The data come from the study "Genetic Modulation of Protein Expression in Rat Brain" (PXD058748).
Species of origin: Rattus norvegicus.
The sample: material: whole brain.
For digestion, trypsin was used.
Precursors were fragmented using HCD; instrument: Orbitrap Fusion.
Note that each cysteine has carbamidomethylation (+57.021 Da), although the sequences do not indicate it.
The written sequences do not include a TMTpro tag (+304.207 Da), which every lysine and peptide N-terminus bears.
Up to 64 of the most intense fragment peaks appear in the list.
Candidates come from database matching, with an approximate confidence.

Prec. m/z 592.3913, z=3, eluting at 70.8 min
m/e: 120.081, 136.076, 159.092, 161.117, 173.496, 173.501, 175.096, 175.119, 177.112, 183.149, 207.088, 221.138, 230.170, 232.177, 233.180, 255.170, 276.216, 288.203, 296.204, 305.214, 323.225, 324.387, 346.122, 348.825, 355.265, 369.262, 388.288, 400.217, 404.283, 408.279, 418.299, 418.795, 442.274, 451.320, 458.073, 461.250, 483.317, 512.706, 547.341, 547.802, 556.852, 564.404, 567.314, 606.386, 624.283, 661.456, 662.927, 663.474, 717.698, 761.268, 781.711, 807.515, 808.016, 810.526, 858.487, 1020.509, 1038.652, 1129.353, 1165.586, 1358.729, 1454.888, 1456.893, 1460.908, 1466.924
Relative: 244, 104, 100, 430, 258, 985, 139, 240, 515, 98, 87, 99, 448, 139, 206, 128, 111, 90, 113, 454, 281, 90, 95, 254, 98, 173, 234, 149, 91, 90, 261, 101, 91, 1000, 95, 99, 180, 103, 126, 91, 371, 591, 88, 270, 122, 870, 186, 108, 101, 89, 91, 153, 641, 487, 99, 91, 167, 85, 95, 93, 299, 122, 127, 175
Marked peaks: [(451.320, "y1"), (564.404, "y2"), (305.214, "tag ion"), (556.852, "b4++"), (606.386, "b5++"), (120.081, "F immonium"), (662.927, "b6++"), (483.317, "b3++"), (369.262, "b1++"), (1038.652, "y6"), (663.474, "y3"), (418.795, "b2++")]
Assignment: KVEFVLK
ID confidence: 98%
PTMs: only the fixed ones
Formula: C66[13C]21H146N12[15N]6O19
Calculated mass: 1774.1538 Da
Precursor mass error: -1.0 ppm
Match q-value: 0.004
Neutral mass: 1774.152 Da